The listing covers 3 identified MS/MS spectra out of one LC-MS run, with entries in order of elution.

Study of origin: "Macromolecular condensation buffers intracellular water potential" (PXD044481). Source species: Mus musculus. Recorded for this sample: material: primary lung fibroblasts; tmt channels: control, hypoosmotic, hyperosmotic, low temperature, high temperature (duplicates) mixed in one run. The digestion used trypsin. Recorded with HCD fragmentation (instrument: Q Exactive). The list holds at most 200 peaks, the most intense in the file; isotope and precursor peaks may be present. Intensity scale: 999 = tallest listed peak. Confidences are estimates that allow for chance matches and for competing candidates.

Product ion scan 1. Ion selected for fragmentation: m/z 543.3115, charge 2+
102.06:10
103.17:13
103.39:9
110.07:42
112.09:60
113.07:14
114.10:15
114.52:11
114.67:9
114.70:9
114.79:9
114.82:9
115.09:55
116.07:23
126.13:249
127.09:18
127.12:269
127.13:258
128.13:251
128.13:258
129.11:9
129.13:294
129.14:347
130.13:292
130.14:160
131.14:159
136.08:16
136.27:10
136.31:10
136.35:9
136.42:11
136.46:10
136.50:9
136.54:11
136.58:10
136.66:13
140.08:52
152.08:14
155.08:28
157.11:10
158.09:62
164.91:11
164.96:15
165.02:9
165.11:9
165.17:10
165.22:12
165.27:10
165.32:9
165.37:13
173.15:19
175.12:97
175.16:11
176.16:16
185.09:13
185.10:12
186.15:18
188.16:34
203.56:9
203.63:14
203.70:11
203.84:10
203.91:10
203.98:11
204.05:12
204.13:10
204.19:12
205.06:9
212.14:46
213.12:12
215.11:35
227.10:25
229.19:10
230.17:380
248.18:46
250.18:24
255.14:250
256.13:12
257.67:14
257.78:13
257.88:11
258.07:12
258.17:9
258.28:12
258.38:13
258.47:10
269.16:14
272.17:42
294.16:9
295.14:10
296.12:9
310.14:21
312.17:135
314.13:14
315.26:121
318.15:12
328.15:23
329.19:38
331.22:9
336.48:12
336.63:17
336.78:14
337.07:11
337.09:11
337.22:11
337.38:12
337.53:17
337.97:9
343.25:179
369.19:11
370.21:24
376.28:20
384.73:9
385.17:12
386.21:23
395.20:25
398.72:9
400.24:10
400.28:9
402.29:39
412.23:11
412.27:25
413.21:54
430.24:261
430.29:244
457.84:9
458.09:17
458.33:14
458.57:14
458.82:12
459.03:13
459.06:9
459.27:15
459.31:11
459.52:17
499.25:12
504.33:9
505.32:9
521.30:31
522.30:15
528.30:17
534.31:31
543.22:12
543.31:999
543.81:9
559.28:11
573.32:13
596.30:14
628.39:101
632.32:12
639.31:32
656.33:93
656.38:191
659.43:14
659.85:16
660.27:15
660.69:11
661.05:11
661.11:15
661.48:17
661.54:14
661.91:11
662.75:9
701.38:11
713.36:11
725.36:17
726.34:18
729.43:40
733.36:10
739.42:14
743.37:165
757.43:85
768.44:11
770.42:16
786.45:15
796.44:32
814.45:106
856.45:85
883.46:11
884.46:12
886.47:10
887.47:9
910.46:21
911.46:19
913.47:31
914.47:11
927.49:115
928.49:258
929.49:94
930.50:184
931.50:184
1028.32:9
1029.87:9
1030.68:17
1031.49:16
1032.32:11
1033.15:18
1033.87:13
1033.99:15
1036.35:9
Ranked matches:
* [TMT6plex]-LSPETGPR [99%]
Bonds covered: 7 of 7
Protein's organism: Mus musculus
Observed mass: 1084.608 Da
Annotation:
y1 +R 175.12
y2 +P 272.17
y3 +G 329.19
y4 +T 430.24
y5 +E 559.28
y6 +P 656.33
y7 +S 743.37
b1 +[TMT6plex]-L 343.25
b2 +S 430.29
b4 +PE 656.38
b5 +T 757.43
b6 +G 814.45
y1-18 157.11
y1-17 158.09
y2-17 255.14
y3-17 312.17
y4-18 412.23
y4-17 413.21
y6-17 639.31
y7-18 725.36
y7-17 726.34
b2-18 412.27
b5-18 739.42
b6-18 796.44
a1 315.26
a2 402.29
a4 628.39
a5 729.43
a6 786.45
precursor-18(2+) 534.31
precursor(2+) 543.31
internal-GP-28 127.09
internal-GP 155.08
internal-SP 185.09
internal-PE 227.10
internal-TGP 256.13
internal-SPE-18 296.12
internal-PET-18 310.14
internal-SPE 314.13
internal-PET 328.15
internal-PETG 385.17
immonium E 102.06
immonium R-17 112.09
immonium R 129.11
intact tag 230.17
tag reporter 126.13
tag reporter 127.12
tag reporter 127.13
tag reporter 128.13
tag reporter 128.13
tag reporter 129.13
tag reporter 129.14
tag reporter 130.13
tag reporter 130.14
tag reporter 131.14
precursor(2+) iso1 543.81

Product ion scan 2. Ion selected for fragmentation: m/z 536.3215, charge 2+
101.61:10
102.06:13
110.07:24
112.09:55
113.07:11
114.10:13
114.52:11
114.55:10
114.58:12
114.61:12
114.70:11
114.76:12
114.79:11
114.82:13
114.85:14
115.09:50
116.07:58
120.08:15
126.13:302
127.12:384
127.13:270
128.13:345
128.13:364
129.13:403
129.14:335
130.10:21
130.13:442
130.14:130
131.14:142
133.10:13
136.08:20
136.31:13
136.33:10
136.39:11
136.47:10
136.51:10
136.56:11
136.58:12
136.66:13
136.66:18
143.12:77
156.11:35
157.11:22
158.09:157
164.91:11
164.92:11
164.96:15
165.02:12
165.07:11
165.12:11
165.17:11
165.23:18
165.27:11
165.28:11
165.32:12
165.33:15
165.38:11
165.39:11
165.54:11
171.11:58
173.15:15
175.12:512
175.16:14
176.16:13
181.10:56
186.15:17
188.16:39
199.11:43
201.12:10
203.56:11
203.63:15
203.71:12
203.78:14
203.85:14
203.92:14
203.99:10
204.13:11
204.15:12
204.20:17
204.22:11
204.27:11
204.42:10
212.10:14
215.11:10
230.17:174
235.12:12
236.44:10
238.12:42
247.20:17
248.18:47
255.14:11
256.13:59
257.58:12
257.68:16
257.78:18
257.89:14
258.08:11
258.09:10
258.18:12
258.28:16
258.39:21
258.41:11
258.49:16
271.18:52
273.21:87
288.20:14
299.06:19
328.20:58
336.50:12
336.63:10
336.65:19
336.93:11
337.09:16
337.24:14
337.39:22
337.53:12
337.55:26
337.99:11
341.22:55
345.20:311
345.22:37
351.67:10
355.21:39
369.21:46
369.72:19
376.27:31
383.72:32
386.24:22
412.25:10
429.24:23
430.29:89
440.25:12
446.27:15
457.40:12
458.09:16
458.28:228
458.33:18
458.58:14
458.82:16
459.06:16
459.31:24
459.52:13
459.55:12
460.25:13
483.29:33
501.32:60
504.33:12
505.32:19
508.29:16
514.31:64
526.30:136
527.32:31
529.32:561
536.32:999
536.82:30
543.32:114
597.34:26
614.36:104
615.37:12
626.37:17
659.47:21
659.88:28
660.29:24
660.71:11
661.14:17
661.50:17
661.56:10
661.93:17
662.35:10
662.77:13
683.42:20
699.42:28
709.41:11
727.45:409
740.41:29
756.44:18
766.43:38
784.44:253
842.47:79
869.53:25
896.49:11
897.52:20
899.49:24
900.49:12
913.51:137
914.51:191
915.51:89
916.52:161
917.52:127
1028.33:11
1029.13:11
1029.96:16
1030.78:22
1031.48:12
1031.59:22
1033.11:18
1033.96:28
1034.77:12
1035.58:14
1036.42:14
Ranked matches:
* [TMT6plex]-DLAPTGIR [99%]
Bonds covered: 7 of 7
Protein's organism: Mus musculus
Observed mass: 1070.628 Da
Annotation:
y1 +R 175.12
y2 +I 288.20
y3 +G 345.22
y4 +T 446.27
y5 +P 543.32
y6 +A 614.36
y7 +L 727.45
b1 +[TMT6plex]-D 345.20
b2 +L 458.28
b3 +A 529.32
b4 +P 626.37
b6 +TG 784.44
b7 +I 897.52
y1-18 157.11
y1-17 158.09
y2-17 271.18
y3-17 328.20
y4-17 429.24
y5-17 526.30
y6-17 597.34
b5-18 709.41
b6-18 766.43
a2 430.29
a3 501.32
a6 756.44
a7 869.53
precursor-18(2+) 527.32
precursor(2+) 536.32
internal-GI-28 143.12
internal-GI 171.11
internal-PT-18 181.10
internal-PT 199.11
internal-PTG-18 238.12
internal-PTG 256.13
internal-PTGI 369.21
immonium R-17 112.09
intact tag 230.17
tag reporter 126.13
tag reporter 127.12
tag reporter 127.13
tag reporter 128.13
tag reporter 128.13
tag reporter 129.13
tag reporter 129.14
tag reporter 130.13
tag reporter 130.14
tag reporter 131.14
precursor(2+) iso1 536.82
y6 iso1 615.37

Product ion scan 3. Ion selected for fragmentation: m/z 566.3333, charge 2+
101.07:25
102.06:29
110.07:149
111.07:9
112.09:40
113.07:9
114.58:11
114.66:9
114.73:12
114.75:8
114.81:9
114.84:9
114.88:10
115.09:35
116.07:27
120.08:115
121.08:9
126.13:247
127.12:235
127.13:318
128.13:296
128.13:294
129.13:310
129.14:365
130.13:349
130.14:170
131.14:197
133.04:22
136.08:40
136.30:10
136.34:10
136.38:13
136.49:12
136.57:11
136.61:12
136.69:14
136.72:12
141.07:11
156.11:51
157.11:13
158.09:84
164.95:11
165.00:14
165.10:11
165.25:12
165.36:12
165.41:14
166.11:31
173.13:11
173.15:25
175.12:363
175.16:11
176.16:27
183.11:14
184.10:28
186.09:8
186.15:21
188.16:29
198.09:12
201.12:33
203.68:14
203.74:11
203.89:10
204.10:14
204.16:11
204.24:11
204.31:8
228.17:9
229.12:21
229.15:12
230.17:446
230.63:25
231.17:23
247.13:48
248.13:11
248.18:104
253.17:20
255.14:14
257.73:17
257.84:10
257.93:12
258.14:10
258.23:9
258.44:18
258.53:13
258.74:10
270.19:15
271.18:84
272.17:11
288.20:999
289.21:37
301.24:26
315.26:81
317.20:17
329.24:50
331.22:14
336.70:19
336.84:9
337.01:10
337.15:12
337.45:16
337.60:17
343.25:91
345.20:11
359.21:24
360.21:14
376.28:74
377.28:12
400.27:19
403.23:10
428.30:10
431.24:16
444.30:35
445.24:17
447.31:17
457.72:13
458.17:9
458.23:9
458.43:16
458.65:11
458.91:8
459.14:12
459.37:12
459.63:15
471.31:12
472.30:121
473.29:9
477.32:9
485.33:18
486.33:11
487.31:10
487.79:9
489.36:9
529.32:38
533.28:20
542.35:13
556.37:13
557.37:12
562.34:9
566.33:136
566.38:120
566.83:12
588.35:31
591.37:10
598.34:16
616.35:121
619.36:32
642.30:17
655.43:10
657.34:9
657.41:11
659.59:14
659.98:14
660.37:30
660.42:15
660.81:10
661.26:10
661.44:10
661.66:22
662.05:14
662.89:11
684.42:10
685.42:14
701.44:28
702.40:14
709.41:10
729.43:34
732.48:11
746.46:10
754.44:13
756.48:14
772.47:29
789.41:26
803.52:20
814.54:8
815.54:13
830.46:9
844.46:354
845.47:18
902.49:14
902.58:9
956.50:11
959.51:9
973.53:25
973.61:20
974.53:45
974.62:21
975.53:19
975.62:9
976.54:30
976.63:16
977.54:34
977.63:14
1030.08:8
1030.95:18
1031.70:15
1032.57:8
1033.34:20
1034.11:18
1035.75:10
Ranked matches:
* [TMT6plex]-IEGSIDIR [99%]
Bonds covered: 7 of 7
Protein's organism: Mus musculus
Observed mass: 1130.652 Da
Annotation:
y1 +R 175.12
y2 +I 288.20
y3 +D 403.23
y6 +GSI 660.37
y7 +E 789.41
b1 +[TMT6plex]-I 343.25
b2 +E 472.30
b3 +G 529.32
b4 +S 616.35
b5 +I 729.43
b6 +D 844.46
y1-18 157.11
y1-17 158.09
y2-18 270.19
y2-17 271.18
b4-18 598.34
a1 315.26
a2 444.30
a4 588.35
a5 701.44
precursor(2+) 566.33
internal-SI-28 173.13
internal-SI-18 183.11
internal-SI 201.12
internal-ID 229.12
immonium E 102.06
immonium R-17 112.09
intact tag 230.17
tag reporter 126.13
tag reporter 127.12
tag reporter 127.13
tag reporter 128.13
tag reporter 128.13
tag reporter 129.13
tag reporter 129.14
tag reporter 130.13
tag reporter 130.14
tag reporter 131.14
intact tag iso1 231.17
y2 iso1 289.21
precursor(2+) iso1 566.83
b6 iso1 845.47
Apparently also in the isolation window: [TMT6plex]-VAAAITK[TMT6plex], 2+, precursor 566.38. Ions: y1 376.28, b2 400.27, b3 471.31, y2 477.32, b4 542.35, b5 655.43, y4 661.44, y5 732.48, b6 756.48, y6 803.52